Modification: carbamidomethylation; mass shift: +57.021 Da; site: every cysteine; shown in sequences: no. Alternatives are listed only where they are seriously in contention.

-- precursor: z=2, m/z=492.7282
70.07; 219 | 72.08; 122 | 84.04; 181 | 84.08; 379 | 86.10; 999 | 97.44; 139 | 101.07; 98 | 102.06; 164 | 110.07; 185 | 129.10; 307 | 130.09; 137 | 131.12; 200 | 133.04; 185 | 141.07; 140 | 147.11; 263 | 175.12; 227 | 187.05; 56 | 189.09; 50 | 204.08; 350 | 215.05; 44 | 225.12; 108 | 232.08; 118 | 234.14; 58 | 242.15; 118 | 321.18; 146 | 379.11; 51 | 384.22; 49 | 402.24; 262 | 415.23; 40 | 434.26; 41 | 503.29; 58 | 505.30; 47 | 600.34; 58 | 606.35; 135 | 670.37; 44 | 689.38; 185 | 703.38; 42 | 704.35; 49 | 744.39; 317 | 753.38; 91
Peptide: CAM[+15.9949]TALSSK (confidence 99%)
Modified residues: oxidation on M3; Share of listed intensity explained: 54%; Backbone bonds with an ion: 7 of 8; Organism: Mus musculus; Measured neutral mass: 983.442 Da; Residues the ladder does not order: C1-A2
Explained peaks: 84.08 (immonium K-NH3) | 86.10 (immonium L/I) | 129.10 (y1-H2O) | 130.09 (y1-NH3) | 133.04 (a1) | 147.11 (y1) | 204.08 (a2) | 232.08 (b2) | 234.14 (y2) | 321.18 (y3) | 379.11 (b3) | 434.26 (y4) | 505.30 (y5) | 606.35 (y6) | 689.38 (y7-CH4SO) | 753.38 (y7)

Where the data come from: Organism: Mus musculus. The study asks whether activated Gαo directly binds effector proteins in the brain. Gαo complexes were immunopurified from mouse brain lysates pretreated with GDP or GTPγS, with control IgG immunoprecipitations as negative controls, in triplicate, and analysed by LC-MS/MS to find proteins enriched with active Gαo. Conditions of this sample: material: whole brain lysate immunoprecipitate; treatment: anti-Gαo IP, GTPγS; dose: 100 µM nucleotide; extract: gel plug in-gel tryptic digest. Protease: trypsin. Mass spectrometer Q Exactive Plus, fragmentation HCD.